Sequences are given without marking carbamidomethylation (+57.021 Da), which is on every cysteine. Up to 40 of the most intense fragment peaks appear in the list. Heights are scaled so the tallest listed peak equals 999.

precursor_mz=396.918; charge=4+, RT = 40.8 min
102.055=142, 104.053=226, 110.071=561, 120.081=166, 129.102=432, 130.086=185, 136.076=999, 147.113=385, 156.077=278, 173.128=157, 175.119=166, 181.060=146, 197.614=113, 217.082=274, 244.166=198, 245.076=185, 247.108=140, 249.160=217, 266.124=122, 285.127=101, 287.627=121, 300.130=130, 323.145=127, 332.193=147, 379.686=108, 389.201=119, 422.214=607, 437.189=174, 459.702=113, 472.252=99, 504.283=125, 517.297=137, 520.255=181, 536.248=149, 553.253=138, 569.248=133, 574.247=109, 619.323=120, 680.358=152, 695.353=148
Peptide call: DEGTYTCALHHSGH (99%)
Modified residues: only the fixed ones | Calculated monoisotopic mass: 1583.6423 Da | Matched intensity: 38% | Backbone bonds with an ion: 7 of 13 | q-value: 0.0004 | Protein's organism: Homo sapiens | Observed mass: 1583.643 Da | Peptide ends: one end was not made by the enzyme
Matched peaks: 156.08 [y1] | 300.13 [y3] | 437.19 [y4] | 574.25 [y5] | 287.63 [y5^2+] | 379.69 [y7^2+] | 459.70 [y8^2+] | 245.08 [b2] | 217.08 [a2] | 102.06 [E immonium] | 110.07 [H immonium] | 136.08 [Y immonium]

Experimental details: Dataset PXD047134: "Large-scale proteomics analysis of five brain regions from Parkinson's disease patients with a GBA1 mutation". Origin (species): Homo sapiens. The sample: material: brain tissue; clinical group: idiopathic Parkinson's disease. The digest was prepared with trypsin. Acquisition: HCD on Q Exactive HF.